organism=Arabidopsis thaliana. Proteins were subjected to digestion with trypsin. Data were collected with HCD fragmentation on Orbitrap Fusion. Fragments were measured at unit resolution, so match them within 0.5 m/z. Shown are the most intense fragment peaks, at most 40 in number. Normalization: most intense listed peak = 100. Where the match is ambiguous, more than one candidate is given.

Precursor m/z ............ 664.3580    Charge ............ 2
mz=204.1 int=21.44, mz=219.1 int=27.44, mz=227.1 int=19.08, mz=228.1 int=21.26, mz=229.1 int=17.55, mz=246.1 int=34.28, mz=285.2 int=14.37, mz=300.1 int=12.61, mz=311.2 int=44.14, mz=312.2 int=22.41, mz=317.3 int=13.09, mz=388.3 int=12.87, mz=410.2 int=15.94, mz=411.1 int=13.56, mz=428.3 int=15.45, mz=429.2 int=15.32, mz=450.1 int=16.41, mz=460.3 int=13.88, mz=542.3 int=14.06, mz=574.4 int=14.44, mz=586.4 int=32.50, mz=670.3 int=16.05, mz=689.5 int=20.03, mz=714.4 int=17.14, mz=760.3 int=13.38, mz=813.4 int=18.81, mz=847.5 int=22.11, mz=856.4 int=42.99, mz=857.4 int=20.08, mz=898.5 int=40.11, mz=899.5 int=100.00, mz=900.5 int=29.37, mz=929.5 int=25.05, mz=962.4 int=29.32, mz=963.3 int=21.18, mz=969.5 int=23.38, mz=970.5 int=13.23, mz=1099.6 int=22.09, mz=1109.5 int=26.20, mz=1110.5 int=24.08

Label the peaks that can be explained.
246.1: y2 +LN
899.5: y9
300.1: b3 +AVE
542.3: b5 +EL
670.3: b7 +GA
856.4: b9 +GE
969.5: b10 +I
228.1: y2-H2O
857.4: b9 isotope
900.5: y9 isotope
970.5: b10 isotope

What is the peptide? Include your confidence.
* AVEELGAGEILLN (confidence 0.99)

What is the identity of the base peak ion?
m/z 899.5 represents y9, namely the last 9 residues (LGAGEILLN), charge 1+.

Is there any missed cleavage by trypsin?
Zero missed sites.

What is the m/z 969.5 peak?
You are looking at b10 at m/z 969.5, which corresponds to the first 10 residues (AVEELGAGEI), charge 1+.

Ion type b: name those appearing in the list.
b3, b5, b7, b9 and b10.